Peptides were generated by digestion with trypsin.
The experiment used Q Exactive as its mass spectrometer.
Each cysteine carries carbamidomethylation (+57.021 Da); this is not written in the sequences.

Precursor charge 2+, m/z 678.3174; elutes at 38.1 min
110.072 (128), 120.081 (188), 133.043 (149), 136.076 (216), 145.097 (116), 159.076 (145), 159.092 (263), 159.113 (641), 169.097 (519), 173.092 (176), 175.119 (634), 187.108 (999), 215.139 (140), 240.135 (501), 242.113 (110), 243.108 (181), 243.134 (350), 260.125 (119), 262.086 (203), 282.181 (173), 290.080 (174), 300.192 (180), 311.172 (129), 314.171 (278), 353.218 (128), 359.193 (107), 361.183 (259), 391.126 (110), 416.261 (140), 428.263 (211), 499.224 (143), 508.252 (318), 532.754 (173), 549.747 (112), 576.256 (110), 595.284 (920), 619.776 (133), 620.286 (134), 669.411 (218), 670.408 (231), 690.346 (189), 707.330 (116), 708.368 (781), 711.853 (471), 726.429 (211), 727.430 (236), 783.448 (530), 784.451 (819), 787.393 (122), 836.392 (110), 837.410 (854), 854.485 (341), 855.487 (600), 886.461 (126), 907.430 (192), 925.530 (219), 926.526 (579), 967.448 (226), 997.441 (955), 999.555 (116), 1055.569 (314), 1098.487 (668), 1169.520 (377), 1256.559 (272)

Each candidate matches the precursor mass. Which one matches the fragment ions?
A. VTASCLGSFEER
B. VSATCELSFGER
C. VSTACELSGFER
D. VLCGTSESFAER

B
Match counts for b and y ions: 6 for A, 14 for B, 11 for C and 2 for D.

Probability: 99%
Ion assignments:
m/z 120.081: Imm-F
m/z 133.043: Imm-C(cam)
m/z 145.097: internal AT-CO
m/z 159.076: internal SA
m/z 159.113: a2
m/z 169.097: b2-H2O
m/z 173.092: internal AT
m/z 175.119: y1
m/z 187.108: b2
m/z 215.139: internal EL-CO
m/z 240.135: b3-H2O
m/z 242.113: internal SAT-H2O
m/z 243.134: internal EL
m/z 260.125: internal SAT
m/z 262.086: internal TC
m/z 290.080: internal CE
m/z 359.193: b4
m/z 361.183: y3
m/z 391.126: internal TCE
m/z 499.224: y8 2+
m/z 508.252: y4
m/z 549.747: y9 2+
m/z 576.256: y10-H2O 2+
m/z 595.284: y5
m/z 619.776: y11-H2O 2+
m/z 708.368: y6
m/z 837.410: y7
m/z 997.441: y8
m/z 1098.487: y9
m/z 1169.520: y10
m/z 1256.559: y11